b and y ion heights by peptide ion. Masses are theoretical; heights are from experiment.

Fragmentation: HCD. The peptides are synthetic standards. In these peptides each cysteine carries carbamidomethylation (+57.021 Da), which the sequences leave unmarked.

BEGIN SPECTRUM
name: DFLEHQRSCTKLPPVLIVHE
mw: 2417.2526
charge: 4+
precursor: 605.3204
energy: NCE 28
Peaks
148.060	88.9 y1
263.103	22.2 b2
285.119	33.3 y2
376.187	11.1 b3
384.188	11.1 y3
452.269	100.0 y8^2
497.272	22.2 y4
538.268	55.6 b13^3
570.619	22.2 b14^3
603.642	55.6 b15^3
610.356	44.4 y5
641.337	22.2 b16^3
681.698	22.2 y17^3
701.830	33.3 b11^2
719.393	44.4 y18^3
758.372	55.6 b12^2
806.477	33.3 y7
903.530	11.1 y8
END SPECTRUM

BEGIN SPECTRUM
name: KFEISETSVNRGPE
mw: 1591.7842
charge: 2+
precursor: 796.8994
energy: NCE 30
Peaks
245.113	9.8 y2
276.171	19.5 b2
302.135	4.9 y3
405.213	24.4 b3
458.236	4.9 y4
518.297	24.4 b4
572.279	14.6 y5
605.329	7.3 b5
646.336	12.2 b11^2
671.347	9.8 y6
674.846	4.9 b12^2
723.373	4.9 b13^2
732.852	4.9 y13^2
734.372	9.8 b6
758.379	26.8 y7
835.420	4.9 b7
859.427	41.5 y8
988.469	26.8 y9
1075.501	100.0 y10
1188.585	39.0 y11
1317.628	36.6 y12
1464.697	19.5 y13
END SPECTRUM

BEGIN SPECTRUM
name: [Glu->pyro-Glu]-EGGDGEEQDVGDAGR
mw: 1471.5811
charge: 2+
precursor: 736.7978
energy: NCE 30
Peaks
169.061	2.0 b2
175.119	4.0 y1
232.140	18.0 y2
303.178	36.0 y3
341.109	21.0 b4
398.131	32.0 b5
418.204	10.0 y4
475.226	100.0 y5
527.173	27.0 b6
574.294	33.0 y6
656.216	12.0 b7
689.321	47.0 y7
784.274	2.0 b8
817.380	39.0 y8
899.301	8.0 b9
946.422	43.0 y9
998.370	1.0 b10
1075.465	6.0 y10
1132.487	3.0 y11
END SPECTRUM

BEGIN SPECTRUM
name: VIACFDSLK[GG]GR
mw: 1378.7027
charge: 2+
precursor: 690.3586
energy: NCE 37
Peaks
175.119	27.0 y1
213.160	52.0 b2
232.140	17.0 y2
284.197	15.0 b3
474.278	22.0 y3
587.362	14.0 y4
674.394	76.0 y5
789.421	68.0 y6
936.490	75.0 y7
1096.520	49.0 y8
1167.557	100.0 y9
END SPECTRUM

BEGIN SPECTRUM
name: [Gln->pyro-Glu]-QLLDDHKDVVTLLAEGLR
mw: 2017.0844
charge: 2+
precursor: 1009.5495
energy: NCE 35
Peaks
175.119	31.0 y1
338.207	5.0 b3
345.224	25.0 y3
474.267	8.0 y4
545.304	18.0 y5
658.388	15.0 y6
705.320	20.0 b6
725.922	31.0 y13^2
771.472	10.0 y7
783.436	9.0 y14^2
833.415	33.0 b7
840.949	7.0 y15^2
872.520	31.0 y8
897.491	6.0 y16^2
948.442	20.0 b8
971.588	41.0 y9
1070.657	34.0 y10
1185.684	100.0 y11
1313.779	46.0 y12
END SPECTRUM